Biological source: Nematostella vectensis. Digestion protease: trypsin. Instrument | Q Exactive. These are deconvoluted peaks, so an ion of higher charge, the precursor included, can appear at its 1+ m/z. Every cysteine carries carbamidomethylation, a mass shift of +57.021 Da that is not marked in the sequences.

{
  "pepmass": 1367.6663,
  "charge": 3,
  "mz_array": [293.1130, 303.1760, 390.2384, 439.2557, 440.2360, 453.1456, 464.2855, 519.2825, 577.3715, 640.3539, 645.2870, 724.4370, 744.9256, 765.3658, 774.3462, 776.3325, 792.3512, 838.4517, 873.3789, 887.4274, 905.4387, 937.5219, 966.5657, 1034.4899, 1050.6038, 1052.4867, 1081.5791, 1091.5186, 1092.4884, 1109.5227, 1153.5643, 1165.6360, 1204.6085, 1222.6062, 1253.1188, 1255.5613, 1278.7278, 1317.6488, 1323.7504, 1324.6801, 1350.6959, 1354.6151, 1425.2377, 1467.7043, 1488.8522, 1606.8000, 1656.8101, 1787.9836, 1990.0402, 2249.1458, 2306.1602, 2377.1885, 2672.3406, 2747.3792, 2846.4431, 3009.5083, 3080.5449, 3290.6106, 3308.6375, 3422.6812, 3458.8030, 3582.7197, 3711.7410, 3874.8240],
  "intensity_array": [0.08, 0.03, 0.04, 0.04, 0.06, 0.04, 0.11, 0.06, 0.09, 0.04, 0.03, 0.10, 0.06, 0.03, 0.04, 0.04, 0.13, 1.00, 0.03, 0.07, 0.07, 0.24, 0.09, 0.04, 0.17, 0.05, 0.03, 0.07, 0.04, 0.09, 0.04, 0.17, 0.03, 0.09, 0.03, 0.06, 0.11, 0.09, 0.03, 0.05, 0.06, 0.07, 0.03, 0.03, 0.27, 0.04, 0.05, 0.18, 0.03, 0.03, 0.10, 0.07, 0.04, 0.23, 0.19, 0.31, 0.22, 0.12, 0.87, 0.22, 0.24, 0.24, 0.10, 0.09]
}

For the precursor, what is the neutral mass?
Taking the proton mass 1.00728 off the m/z and then multiplying by 3 gives 4099.977 Da.

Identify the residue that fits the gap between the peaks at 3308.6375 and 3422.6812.
The interval measures 114.0437 and matches asparagine (N), residue mass 114.0429.

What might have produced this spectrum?
LLYECNPMAYVIEQAGGMASDGNQPILDIVPTSLHQR (confidence 99%)

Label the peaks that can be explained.
293.11: int(YE); 303.18: y2; 390.24: b3; 439.26: int(PILD); 440.24: y3; 453.15: int(YEC); 519.28: b4; 640.35: y5; 744.93: y13++; 776.33: b6-NH3; 838.45: y7; 873.38: b7-NH3; 937.52: y8; 1050.60: y9; 1092.49: b9; 1153.56: y22++; 1165.64: y10; 1253.12: y24++; 1255.56: b10; 1278.73: y11; 1317.65: y25++; 1354.62: b11; 1467.70: b12; 1488.85: y13; 1787.98: y16; 1990.04: y18; 2249.15: y21; 2306.16: y22; 2377.19: y23; 2747.38: y26; 2846.44: y27; 3009.51: y28; 3080.54: y29; 3290.61: y31-H2O; 3308.64: y31; 3422.68: y32; 3582.72: y33; 3711.74: y34; 3874.82: y35

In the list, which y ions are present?
y2, y3, y5, y7, y8, y9, y10, y11, y13, y16, y18, y21, y22, y23, y24, y25, y26, y27, y28, y29, y31, y32, y33, y34 and y35.